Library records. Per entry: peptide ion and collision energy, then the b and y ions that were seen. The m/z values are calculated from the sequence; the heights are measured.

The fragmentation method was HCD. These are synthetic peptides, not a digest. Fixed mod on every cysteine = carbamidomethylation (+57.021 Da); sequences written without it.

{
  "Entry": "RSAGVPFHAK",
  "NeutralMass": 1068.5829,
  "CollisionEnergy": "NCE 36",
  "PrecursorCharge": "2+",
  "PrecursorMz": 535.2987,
  "ms2": [[147.113, 52, "y1"], [218.150, 24, "y2"], [355.209, 8, "y3"], [358.198, 6, "b7 2+"], [426.727, 23, "b8 2+"], [471.267, 34, "b5"], [715.389, 100, "b7"], [852.448, 9, "b8"]]
}

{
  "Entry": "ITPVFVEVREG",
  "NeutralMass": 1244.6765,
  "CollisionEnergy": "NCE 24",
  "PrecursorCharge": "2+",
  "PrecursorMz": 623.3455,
  "ms2": [[205.082, 1, "y2"], [215.139, 9, "b2"], [312.192, 1, "b3"], [361.183, 1, "y3"], [411.260, 1, "b4"], [418.219, 1, "y7 2+"], [460.251, 2, "y4"], [467.753, 1, "y8 2+"], [516.280, 100, "y9 2+"], [521.308, 1, "b9 2+"], [558.329, 1, "b5"], [566.803, 6, "y10 2+"], [589.294, 4, "y5"], [657.397, 1, "b6"], [688.362, 5, "y6"], [786.440, 1, "b7"], [835.431, 13, "y7"], [885.508, 1, "b8"], [934.499, 2, "y8"], [1031.552, 13, "y9"], [1041.609, 1, "b9"], [1132.600, 1, "y10"]]
}

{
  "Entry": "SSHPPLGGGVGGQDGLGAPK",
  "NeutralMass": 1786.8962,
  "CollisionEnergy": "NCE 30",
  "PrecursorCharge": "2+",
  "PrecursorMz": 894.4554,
  "ms2": [[147.113, 8, "y1"], [244.166, 46, "y2"], [315.203, 7, "y3"], [372.224, 20, "y4"], [409.183, 3, "b4"], [485.308, 4, "y5"], [542.330, 18, "y6"], [585.299, 4, "y14 2+"], [619.320, 5, "b6"], [641.841, 4, "y15 2+"], [657.357, 9, "y7"], [676.341, 3, "b7"], [690.367, 100, "y16 2+"], [842.437, 11, "y9"], [899.458, 59, "y10"], [998.527, 11, "y11"], [1055.548, 20, "y12"], [1112.569, 32, "y13"], [1169.591, 71, "y14"], [1282.675, 19, "y15"], [1379.728, 44, "y16"]]
}

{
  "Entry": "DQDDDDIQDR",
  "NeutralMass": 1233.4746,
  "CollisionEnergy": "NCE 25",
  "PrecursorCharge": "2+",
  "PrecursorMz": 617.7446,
  "ms2": [[175.119, 6, "y1"], [244.093, 46, "b2"], [290.146, 13, "y2"], [359.120, 9, "b3"], [418.204, 26, "y3"], [474.147, 5, "b4"], [531.289, 11, "y4"], [560.231, 4, "y9 2+"], [589.174, 2, "b5"], [646.315, 13, "y5"], [704.201, 3, "b6"], [761.342, 18, "y6"], [817.285, 3, "b7"], [876.369, 28, "y7"], [945.343, 1, "b8"], [991.396, 100, "y8"]]
}

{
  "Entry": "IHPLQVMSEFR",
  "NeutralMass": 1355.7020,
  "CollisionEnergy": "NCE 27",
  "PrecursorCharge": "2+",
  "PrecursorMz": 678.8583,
  "ms2": [[175.119, 2, "y1"], [251.150, 55, "b2"], [322.187, 3, "y2"], [348.203, 2, "b3"], [553.787, 15, "y9 2+"], [622.316, 13, "y10 2+"], [669.302, 5, "y5"], [768.371, 5, "y6"], [896.429, 6, "y7"], [1009.514, 4, "y8"], [1106.566, 100, "y9"]]
}